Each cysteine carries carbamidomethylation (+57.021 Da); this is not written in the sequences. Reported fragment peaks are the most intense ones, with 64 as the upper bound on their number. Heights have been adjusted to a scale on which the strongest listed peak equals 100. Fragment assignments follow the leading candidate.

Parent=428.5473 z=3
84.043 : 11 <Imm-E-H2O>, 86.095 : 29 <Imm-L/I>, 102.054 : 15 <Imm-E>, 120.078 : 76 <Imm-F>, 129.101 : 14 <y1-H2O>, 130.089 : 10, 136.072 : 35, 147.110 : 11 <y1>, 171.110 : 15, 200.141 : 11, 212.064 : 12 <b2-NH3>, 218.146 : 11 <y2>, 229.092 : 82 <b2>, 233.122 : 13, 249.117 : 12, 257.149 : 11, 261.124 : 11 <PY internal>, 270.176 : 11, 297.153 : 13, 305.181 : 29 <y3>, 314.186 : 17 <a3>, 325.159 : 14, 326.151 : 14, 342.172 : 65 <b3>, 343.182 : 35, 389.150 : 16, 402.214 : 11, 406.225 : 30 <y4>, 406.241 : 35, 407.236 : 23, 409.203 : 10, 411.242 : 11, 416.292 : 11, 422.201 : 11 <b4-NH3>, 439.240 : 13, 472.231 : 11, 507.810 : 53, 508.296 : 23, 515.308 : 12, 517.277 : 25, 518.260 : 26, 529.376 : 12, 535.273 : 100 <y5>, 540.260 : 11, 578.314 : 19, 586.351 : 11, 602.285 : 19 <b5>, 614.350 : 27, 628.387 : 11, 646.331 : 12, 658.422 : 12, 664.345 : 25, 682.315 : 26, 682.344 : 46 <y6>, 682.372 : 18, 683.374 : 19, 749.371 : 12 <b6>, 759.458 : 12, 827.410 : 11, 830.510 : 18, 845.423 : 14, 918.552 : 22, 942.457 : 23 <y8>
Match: NNIPYFETSAK
Probability correct: 0.99
Other contenders: n/a
Modified residues: none; Molecular formula: C58H86N14O19; Share of listed intensity explained: 45%; Bond coverage: 8 of 10; Order not fixed by the main ion series: P4-Y5

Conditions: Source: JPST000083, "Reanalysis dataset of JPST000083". The sample material stems from Homo sapiens. Recorded for this sample: strain: 414C2 induced pluripotent stem cell line; material: cells. Digestion of the proteins employed trypsin. Measurements were performed with TripleTOF 5600 as the instrument.